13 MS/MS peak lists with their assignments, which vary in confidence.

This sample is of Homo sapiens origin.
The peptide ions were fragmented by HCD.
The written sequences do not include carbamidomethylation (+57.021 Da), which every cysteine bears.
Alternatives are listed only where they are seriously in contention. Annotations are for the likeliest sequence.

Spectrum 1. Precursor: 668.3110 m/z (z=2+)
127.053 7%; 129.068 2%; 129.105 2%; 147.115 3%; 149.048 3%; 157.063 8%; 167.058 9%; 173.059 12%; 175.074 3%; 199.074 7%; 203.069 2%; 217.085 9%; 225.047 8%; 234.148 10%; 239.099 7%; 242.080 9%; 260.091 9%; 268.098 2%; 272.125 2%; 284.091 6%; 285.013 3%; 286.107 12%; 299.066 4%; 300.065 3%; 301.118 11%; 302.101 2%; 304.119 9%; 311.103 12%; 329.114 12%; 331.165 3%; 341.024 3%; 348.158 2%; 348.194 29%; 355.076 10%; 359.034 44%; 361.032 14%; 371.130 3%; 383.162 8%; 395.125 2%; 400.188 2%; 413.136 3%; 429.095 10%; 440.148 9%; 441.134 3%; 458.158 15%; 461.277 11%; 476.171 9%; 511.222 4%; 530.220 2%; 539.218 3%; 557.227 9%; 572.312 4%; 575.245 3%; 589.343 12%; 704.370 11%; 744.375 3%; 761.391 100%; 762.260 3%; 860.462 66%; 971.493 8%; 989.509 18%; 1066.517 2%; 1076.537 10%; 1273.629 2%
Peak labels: 129.105 [y1-H2O] | 147.115 [y1] | 157.063 [SS-H2O internal] | 173.059 [b2] | 175.074 [SS internal] | 199.074 [SE-H2O internal] | 203.069 [DS internal] | 217.085 [SE internal] | 234.148 [y2] | 242.080 [b3-H2O] | 260.091 [b3] | 286.107 [SSE-H2O internal] | 301.118 [GDQ internal] | 304.119 [SSE internal] | 329.114 [b4-H2O] | 331.165 [y3-NH3] | 348.194 [y3] | 400.188 [VGDQ internal] | 458.158 [b5-H2O] | 461.277 [y4] | 476.171 [b5] | 557.227 [b6-H2O] | 572.312 [y5-NH3] | 575.245 [b6] | 589.343 [y5] | 704.370 [y6] | 761.391 [y7] | 860.462 [y8] | 971.493 [y9-H2O] | 989.509 [y9] | 1076.537 [y10]
Likeliest peptide: GDSSEVGDQINSK
Certainty: near certain, 99%
Lower-ranked matches: none
Explained intensity: 68% | Organism: Homo sapiens | Measured neutral mass: 1334.607 Da

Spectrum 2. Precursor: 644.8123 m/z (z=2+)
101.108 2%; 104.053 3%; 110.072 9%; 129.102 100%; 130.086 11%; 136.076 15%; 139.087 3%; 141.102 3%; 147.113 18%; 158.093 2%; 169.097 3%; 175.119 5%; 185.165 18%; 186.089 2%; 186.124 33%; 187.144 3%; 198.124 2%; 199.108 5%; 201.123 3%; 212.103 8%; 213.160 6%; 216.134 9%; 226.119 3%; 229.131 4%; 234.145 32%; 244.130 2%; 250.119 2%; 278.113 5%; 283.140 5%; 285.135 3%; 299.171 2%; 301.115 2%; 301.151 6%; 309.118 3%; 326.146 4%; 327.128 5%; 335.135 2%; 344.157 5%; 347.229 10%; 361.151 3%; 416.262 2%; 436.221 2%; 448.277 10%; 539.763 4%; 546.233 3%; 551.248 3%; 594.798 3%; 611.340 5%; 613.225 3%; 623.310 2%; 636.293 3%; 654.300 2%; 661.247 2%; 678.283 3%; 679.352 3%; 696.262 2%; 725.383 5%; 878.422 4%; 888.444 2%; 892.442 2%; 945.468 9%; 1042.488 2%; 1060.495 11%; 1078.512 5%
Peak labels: 101.108 [immonium K] | 129.102 [y1-H2O] | 130.086 [y1-NH3] | 136.076 [immonium Y] | 147.113 [y1] | 212.103 [b2-NH3] | 216.134 [y2-H2O] | 229.131 [b2] | 234.145 [y2] | 301.151 [KDG internal] | 326.146 [b3-H2O] | 327.128 [b3-NH3] | 335.135 [GYN internal] | 344.157 [b3] | 347.229 [y3] | 448.277 [y4] | 546.233 [b5-H2O] | 594.798 [y10²⁺] | 611.340 [y5] | 636.293 [p-NH3²⁺] | 678.283 [b6] | 725.383 [y6] | 888.444 [y7] | 945.468 [y8] | 1042.488 [y9-H2O] | 1060.495 [y9]
Likeliest peptide: [+43.0058]-GKDGYNYTLSK
Certainty: near certain, 99%
Lower-ranked matches: none
Explained intensity: 63% | Organism: Homo sapiens | Measured neutral mass: 1287.610 Da

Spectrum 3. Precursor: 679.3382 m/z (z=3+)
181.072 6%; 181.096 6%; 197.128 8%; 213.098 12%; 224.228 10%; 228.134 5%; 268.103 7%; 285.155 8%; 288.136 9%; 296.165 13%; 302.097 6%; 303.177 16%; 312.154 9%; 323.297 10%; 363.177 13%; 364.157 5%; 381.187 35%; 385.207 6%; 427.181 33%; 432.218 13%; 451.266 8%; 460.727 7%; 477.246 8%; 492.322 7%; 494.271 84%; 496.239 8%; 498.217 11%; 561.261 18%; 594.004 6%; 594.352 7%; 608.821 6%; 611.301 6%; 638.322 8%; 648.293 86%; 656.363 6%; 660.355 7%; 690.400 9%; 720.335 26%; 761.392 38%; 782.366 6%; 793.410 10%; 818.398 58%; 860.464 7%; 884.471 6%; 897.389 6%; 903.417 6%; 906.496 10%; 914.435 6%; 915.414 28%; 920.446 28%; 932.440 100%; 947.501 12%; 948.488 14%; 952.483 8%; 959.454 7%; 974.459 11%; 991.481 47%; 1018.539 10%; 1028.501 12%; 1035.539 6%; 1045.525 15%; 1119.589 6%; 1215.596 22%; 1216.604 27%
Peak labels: 181.072 [b1] | 197.128 [PV internal] | 228.134 [IN internal] | 268.103 [b2] | 285.155 [ING internal] | 296.165 [b5²⁺] | 302.097 [DDA internal] | 303.177 [y2] | 312.154 [PVD internal] | 363.177 [b3-H2O] | 381.187 [b3] | 427.181 [PVDD internal] | 432.218 [y3] | 460.727 [b8²⁺] | 494.271 [b4] | 496.239 [b9²⁺] | 498.217 [PVDDA internal] | 561.261 [y4] | 611.301 [PVDDAI internal] | 638.322 [b12²⁺] | 648.293 [y5] | 818.398 [y7] | 914.435 [y8-H2O] | 915.414 [y8-NH3] | 920.446 [b8] | 932.440 [y8] | 991.481 [b9] | 1028.501 [y9-NH3] | 1045.525 [y9]
Likeliest peptide: [+43.0058]-HSLLPVDDAINGLSEEQR
Certainty: near certain, 99%
Lower-ranked matches: none
Explained intensity: 66% | Organism: Homo sapiens | Measured neutral mass: 2034.993 Da

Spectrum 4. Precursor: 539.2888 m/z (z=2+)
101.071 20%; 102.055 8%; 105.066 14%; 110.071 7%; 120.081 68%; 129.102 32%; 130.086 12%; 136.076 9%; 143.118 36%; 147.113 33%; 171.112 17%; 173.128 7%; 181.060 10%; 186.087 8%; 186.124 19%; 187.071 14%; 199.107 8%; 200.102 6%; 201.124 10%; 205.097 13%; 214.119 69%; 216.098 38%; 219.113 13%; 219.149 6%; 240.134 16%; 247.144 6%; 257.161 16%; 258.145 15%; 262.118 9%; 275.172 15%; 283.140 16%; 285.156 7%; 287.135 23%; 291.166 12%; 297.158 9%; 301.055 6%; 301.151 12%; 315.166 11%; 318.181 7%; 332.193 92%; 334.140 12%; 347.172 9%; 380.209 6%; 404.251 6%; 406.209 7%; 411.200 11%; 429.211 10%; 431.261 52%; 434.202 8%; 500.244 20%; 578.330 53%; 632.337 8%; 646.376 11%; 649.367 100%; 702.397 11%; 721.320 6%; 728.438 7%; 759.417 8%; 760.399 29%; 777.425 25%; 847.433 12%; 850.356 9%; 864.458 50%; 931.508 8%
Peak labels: 101.071 [immonium Q] | 120.081 [immonium F] | 129.102 [y1-H2O] | 130.086 [y1-NH3] | 147.113 [y1] | 173.128 [LS-CO internal] | 186.087 [GQ internal] | 186.124 [a2] | 200.102 [QA internal] | 201.124 [LS internal] | 214.119 [b2] | 216.098 [SQ internal] | 219.113 [AF internal] | 219.149 [FV-CO internal] | 247.144 [FV internal] | 257.161 [y2-H2O] | 258.145 [y2-NH3] | 275.172 [y2] | 283.140 [b3-H2O] | 285.156 [VGQ internal] | 287.135 [SQA internal] | 301.151 [b3] | 315.166 [y3-NH3] | 318.181 [AFV internal] | 332.193 [y3] | 347.172 [QAF internal] | 411.200 [b4-H2O] | 429.211 [b4] | 431.261 [y4] | 434.202 [SQAF internal] | 500.244 [b5] | 578.330 [y5] | 632.337 [y6-NH3] | 649.367 [y6] | 760.399 [y7-NH3] | 777.425 [y7] | 847.433 [y8-NH3] | 864.458 [y8]
Likeliest peptide: [+43.0058]-GLSQAFVGQK
Certainty: near certain, 99%
Lower-ranked matches: none
Explained intensity: 77% | Organism: Homo sapiens | Measured neutral mass: 1076.563 Da

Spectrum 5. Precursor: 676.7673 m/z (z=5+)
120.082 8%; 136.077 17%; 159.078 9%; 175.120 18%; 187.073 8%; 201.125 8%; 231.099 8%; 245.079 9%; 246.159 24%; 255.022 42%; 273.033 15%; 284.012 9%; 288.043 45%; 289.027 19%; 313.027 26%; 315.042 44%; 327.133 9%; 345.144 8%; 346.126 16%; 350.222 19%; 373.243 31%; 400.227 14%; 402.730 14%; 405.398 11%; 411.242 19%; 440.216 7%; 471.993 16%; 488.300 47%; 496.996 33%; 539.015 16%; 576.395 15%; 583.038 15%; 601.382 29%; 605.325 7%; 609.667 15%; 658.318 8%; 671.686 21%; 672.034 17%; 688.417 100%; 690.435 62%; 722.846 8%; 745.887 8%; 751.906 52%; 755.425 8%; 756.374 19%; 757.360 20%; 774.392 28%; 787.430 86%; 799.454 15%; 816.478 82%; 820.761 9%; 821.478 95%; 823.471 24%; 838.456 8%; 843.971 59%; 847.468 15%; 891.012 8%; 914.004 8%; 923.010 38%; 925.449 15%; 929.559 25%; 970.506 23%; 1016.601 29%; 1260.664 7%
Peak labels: 136.077 [immonium Y] | 346.126 [TED internal] | 350.222 [b3] | 402.730 [b7-NH3²⁺] | 411.242 [b7²⁺] | 576.395 [b5] | 690.435 [b6] | 745.887 [y13²⁺] | 799.454 [y7-NH3] | 816.478 [y7] | 820.761 [y22³⁺] | 821.478 [b7] | 838.456 [b15-H2O²⁺] | 847.468 [b15²⁺] | 929.559 [y8] | 1016.601 [y9] | 1260.664 [y11]
Likeliest peptide: LVHILNMVTGTIHTYPVTEDESLQ[+0.9840]SLKARI
Certainty: very likely, 90%
Lower-ranked matches: none
Explained intensity: 29% | Organism: Homo sapiens | Measured neutral mass: 3378.800 Da

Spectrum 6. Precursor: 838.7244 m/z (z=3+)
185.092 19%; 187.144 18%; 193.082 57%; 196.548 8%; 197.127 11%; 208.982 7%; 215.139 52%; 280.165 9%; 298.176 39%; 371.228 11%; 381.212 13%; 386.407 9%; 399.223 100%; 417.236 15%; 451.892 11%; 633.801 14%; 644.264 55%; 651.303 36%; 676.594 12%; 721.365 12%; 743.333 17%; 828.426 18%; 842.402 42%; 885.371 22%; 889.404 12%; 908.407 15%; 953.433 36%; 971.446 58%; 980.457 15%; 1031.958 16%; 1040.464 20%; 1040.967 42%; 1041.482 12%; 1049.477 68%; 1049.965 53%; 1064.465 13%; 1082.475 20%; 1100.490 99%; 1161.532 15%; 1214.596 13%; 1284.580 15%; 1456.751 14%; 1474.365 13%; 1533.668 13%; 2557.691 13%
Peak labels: 187.144 [a2] | 193.082 [y2] | 197.127 [b2-H2O] | 215.139 [b2] | 298.176 [b3-H2O] | 399.223 [b4-H2O] | 417.236 [b4] | 644.264 [y6] | 743.333 [y7] | 842.402 [y8] | 953.433 [y9-H2O] | 971.446 [y9] | 1040.464 [y20-H2O²⁺] | 1040.967 [y20-NH3²⁺] | 1049.477 [y20²⁺] | 1082.475 [y10-H2O] | 1100.490 [y10] | 1284.580 [b13-NH3]
Likeliest peptide: ITTTPTN[+0.9840]GQQGNSLEEVVHADQSS
Certainty: likely, 65%
Lower-ranked matches: ITTTPTNGQQ[+0.9840]GNSLEEVVHADQSS [long shot, 10%]; ITTTPTNGQ[+0.9840]QGNSLEEVVHADQSS [long shot, 10%]
Organism: Homo sapiens | Measured neutral mass: 2513.151 Da

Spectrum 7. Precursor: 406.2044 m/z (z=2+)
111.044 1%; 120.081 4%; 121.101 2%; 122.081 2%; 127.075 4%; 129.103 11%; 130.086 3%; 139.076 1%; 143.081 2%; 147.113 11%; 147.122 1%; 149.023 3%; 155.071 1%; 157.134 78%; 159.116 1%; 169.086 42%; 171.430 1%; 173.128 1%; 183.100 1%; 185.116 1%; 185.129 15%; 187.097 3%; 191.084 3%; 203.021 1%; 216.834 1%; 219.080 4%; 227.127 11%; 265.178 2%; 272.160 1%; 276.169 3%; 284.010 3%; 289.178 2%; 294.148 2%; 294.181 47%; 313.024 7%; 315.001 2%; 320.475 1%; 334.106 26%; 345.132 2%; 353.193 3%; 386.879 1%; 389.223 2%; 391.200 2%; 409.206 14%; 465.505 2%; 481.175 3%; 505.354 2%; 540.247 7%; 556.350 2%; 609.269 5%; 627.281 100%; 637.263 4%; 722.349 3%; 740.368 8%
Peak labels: 120.081 [immonium F] | 129.103 [y1-H2O] | 130.086 [y1-NH3] | 147.113 [y1] | 157.134 [a2] | 185.129 [b2] | 191.084 [SM-CO internal] | 219.080 [SM internal] | 272.160 [b3] | 276.169 [y2-H2O] | 294.181 [y2] | 334.106 [SMD internal] | 391.200 [y3-H2O] | 409.206 [y3] | 481.175 [SMDF internal] | 540.247 [y4] | 609.269 [y5-H2O] | 627.281 [y5] | 722.349 [y6-H2O] | 740.368 [y6]
Likeliest peptide: ALSMDFK
Certainty: near certain, 99%
Lower-ranked matches: none
Explained intensity: 75% | Organism: Homo sapiens | Measured neutral mass: 810.394 Da

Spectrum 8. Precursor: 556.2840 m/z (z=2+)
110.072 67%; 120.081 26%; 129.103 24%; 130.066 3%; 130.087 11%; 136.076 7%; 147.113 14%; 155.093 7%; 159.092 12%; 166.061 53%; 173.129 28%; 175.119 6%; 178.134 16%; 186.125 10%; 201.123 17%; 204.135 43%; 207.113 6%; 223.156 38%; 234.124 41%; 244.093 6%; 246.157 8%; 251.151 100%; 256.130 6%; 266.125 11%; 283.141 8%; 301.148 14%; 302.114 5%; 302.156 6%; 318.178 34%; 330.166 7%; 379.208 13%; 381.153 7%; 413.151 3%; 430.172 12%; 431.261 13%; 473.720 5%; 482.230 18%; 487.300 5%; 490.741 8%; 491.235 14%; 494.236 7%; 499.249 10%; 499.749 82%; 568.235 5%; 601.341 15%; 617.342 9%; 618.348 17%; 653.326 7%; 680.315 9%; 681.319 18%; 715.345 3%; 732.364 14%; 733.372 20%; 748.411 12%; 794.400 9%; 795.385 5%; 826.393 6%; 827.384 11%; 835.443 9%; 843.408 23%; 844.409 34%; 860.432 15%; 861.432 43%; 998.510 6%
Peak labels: 110.072 [immonium H] | 129.103 [y1-H2O] | 130.087 [y1-NH3] | 147.113 [y1] | 159.092 [immonium W] | 186.125 [y2-H2O] | 204.135 [y2] | 223.156 [a2] | 244.093 [QD internal] | 251.151 [b2] | 266.125 [HQ internal] | 301.148 [y3-NH3] | 302.114 [DW internal] | 318.178 [y3] | 379.208 [b3] | 381.153 [HQD internal] | 430.172 [QDW internal] | 431.261 [y4] | 494.236 [b4] | 499.249 [y8²⁺] | 499.749 [y8²⁺ M+1] | 617.342 [y5] | 618.348 [y5 M+1] | 680.315 [b5] | 681.319 [b5 M+1] | 715.345 [y6-NH3] | 732.364 [y6] | 733.372 [y6 M+1] | 843.408 [y7-NH3] | 844.409 [y7-NH3 M+1] | 860.432 [y7] | 861.432 [y7 M+1]
Likeliest peptide: LHQDWLNGK with an M+1 precursor
Certainty: very likely, 90%
Lower-ranked matches: none
Explained intensity: 66% | Measured neutral mass: 1110.553 Da (M+1 peak)

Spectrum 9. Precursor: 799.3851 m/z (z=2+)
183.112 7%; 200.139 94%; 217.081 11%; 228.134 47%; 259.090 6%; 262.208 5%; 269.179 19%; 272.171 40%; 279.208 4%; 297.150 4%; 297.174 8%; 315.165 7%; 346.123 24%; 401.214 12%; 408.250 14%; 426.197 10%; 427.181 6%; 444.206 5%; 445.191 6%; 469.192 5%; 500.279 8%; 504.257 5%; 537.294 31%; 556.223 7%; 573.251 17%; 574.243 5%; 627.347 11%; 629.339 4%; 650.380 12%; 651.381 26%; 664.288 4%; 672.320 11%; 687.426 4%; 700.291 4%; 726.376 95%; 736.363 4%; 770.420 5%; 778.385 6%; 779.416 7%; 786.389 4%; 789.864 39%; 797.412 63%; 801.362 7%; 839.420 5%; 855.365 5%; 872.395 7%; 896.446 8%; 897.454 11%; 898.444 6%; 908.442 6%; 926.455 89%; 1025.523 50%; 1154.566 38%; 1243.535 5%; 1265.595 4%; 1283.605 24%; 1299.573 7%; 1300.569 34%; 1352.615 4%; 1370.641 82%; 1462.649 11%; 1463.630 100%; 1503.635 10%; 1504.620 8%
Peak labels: 200.139 [a2] | 217.081 [SE internal] | 228.134 [b2] | 259.090 [EE internal] | 272.171 [y2] | 315.165 [b3] | 346.123 [SEE internal] | 401.214 [y3] | 426.197 [b4-H2O] | 427.181 [b4-NH3] | 444.206 [b4] | 445.191 [SEEV internal] | 500.279 [y4] | 504.257 [y9-H2O²⁺] | 556.223 [b5-NH3] | 573.251 [b5] | 672.320 [b6] | 726.376 [y6] | 797.412 [y7] | 801.362 [b7] | 855.365 [b8-NH3] | 872.395 [b8] | 908.442 [y8-H2O] | 926.455 [y8] | 1025.523 [y9] | 1154.566 [y10] | 1265.595 [y11-H2O] | 1283.605 [y11] | 1370.641 [y12]
Likeliest peptide: NISEEVEAPEVEPR
Certainty: near certain, 99%
Lower-ranked matches: none
Explained intensity: 64% | Organism: Homo sapiens | Measured neutral mass: 1596.756 Da

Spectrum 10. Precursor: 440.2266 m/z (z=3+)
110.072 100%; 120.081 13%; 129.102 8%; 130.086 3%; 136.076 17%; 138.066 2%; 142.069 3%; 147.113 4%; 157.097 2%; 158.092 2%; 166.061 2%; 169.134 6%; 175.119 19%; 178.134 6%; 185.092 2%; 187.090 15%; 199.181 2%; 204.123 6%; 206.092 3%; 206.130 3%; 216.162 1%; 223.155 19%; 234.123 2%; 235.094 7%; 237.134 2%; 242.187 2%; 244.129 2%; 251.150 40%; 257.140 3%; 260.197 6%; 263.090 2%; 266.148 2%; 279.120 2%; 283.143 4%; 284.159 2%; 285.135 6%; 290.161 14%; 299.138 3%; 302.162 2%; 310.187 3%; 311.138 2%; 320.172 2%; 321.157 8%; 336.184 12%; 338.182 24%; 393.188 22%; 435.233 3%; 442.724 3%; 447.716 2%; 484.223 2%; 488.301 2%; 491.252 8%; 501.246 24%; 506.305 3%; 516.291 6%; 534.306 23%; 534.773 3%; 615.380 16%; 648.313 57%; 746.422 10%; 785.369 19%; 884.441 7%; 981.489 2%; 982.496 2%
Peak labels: 110.072 [immonium H] | 120.081 [immonium F] | 136.076 [immonium Y] | 157.097 [SP-CO internal] | 158.092 [y1-NH3] | 175.119 [y1] | 185.092 [SP internal] | 223.155 [a2] | 237.134 [VH internal] | 251.150 [b2] | 257.140 [HF-CO internal] | 266.148 [SPV-H2O internal] | 283.143 [FY-CO internal] | 284.159 [SPV internal] | 285.135 [HF internal] | 310.187 [a3] | 311.138 [FY internal] | 320.172 [b3-H2O] | 321.157 [y2-NH3] | 336.184 [b6²⁺] | 338.182 [b3] | 393.188 [y5²⁺] | 435.233 [b4] | 442.724 [y6²⁺] | 484.223 [y3-NH3] | 491.252 [b8²⁺] | 501.246 [y3] | 506.305 [a5] | 516.291 [b5-H2O] | 534.306 [b5] | 534.773 [y8²⁺] | 648.313 [y4] | 785.369 [y5] | 884.441 [y6] | 981.489 [b8] | 982.496 [b8 M+1]
Likeliest peptide: HLSPVHFYYR
Certainty: near certain, 99%
Lower-ranked matches: none
Explained intensity: 78% | Organism: Homo sapiens | Measured neutral mass: 1317.658 Da

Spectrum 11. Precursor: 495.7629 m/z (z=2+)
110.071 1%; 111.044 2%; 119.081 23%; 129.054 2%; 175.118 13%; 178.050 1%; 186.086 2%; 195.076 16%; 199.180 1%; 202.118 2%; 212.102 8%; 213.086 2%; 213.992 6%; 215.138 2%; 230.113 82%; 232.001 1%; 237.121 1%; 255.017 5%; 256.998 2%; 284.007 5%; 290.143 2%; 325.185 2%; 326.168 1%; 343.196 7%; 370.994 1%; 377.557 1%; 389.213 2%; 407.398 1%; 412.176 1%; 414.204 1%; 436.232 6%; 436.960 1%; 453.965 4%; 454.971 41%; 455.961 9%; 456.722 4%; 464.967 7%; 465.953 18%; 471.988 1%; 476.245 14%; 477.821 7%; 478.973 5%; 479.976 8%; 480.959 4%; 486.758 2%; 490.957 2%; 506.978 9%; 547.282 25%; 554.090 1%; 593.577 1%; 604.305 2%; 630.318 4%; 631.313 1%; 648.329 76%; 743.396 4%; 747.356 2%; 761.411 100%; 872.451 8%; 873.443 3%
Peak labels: 175.118 [y1] | 202.118 [a2] | 212.102 [b2-H2O] | 213.086 [b2-NH3] | 215.138 [IT internal] | 230.113 [b2] | 290.143 [y2] | 325.185 [b3-H2O] | 326.168 [b3-NH3] | 343.196 [b3] | 389.213 [y3] | 436.232 [y8-H2O²⁺] | 476.245 [y4] | 486.758 [p-H2O²⁺] | 547.282 [y5] | 630.318 [y6-H2O] | 648.329 [y6] | 743.396 [y7-H2O] | 761.411 [y7] | 872.451 [y8-NH3]
Likeliest peptide: TQITASVDR
Certainty: near certain, 99%
Lower-ranked matches: none
Explained intensity: 64% | Organism: Homo sapiens | Measured neutral mass: 989.511 Da

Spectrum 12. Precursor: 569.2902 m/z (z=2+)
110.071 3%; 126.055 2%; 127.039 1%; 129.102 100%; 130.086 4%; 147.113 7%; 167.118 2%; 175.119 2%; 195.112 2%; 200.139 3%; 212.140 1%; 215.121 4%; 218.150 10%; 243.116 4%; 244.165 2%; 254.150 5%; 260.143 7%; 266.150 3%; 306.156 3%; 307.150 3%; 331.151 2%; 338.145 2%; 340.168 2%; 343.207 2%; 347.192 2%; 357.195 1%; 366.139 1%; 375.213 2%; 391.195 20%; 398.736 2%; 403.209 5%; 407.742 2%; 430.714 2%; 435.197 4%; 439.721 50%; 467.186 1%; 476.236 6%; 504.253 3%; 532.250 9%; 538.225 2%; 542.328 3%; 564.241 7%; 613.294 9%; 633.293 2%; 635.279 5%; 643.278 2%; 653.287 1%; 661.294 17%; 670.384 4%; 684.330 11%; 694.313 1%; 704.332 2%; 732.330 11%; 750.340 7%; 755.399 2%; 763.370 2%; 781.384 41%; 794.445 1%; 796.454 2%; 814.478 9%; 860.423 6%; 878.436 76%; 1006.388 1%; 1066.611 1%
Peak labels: 110.071 [immonium H] | 129.102 [y1-H2O] | 130.086 [y1-NH3] | 147.113 [y1] | 167.118 [PP-CO internal] | 195.112 [PP internal] | 200.139 [y2-H2O] | 218.150 [y2] | 243.116 [b2-NH3] | 260.143 [b2] | 266.150 [PPA internal] | 306.156 [PAH internal] | 307.150 [y5²⁺] | 338.145 [AHE internal] | 340.168 [b3-NH3] | 347.192 [y3] | 357.195 [b3] | 391.195 [y7²⁺] | 403.209 [PPAH internal] | 430.714 [y8-H2O²⁺] | 435.197 [PAHE internal] | 439.721 [y8²⁺] | 467.186 [AHEE internal] | 476.236 [y4] | 532.250 [PPAHE internal] | 564.241 [PAHEE internal] | 613.294 [y5] | 635.279 [PAHEEA internal] | 661.294 [PPAHEE internal] | 684.330 [y6] | 763.370 [y7-H2O] | 781.384 [y7] | 860.423 [y8-H2O] | 878.436 [y8]
Likeliest peptide: MKPPAHEEAK
Certainty: near certain, 99%
Lower-ranked matches: none
Explained intensity: 84% | Organism: Homo sapiens | Measured neutral mass: 1136.566 Da

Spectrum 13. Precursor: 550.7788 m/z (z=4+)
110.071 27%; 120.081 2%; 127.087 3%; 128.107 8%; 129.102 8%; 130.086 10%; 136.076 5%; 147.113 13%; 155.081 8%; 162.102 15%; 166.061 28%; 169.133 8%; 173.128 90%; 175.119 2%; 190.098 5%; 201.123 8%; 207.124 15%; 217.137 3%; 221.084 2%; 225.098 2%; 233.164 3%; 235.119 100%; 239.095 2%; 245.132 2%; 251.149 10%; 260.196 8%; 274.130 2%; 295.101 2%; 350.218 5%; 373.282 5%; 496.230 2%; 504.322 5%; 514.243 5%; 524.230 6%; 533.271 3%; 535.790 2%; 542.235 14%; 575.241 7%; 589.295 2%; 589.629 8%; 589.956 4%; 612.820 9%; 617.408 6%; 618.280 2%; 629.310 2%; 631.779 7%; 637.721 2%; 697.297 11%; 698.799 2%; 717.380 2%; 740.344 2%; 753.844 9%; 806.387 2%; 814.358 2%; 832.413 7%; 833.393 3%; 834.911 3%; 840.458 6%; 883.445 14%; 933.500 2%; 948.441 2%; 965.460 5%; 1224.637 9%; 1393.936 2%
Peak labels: 110.071 [immonium H] | 129.102 [y1-H2O] | 130.086 [y1-NH3] | 136.076 [immonium Y] | 147.113 [y1] | 173.128 [a2] | 201.123 [b2] | 260.196 [y2] | 373.282 [y3] | 504.322 [y4] | 535.790 [y9²⁺] | 542.235 [PGYSH internal] | 589.295 [y16³⁺] | 612.820 [y11²⁺] | 617.408 [y5] | 806.387 [y14²⁺] | 834.911 [y15²⁺] | 883.445 [y16²⁺] | 933.500 [y8] | 1224.637 [y11]
Likeliest peptide: SIPHPGYSHPGHSNDLMLIK
Certainty: toss-up, 40%
Lower-ranked matches: SIPHPGYSHPGHSNN[+0.9840]LMLIK [long shot, 30%]; SIPHPGYSHPGHSN[+0.9840]NLMLIK [long shot, 20%]
Measured neutral mass: 2199.086 Da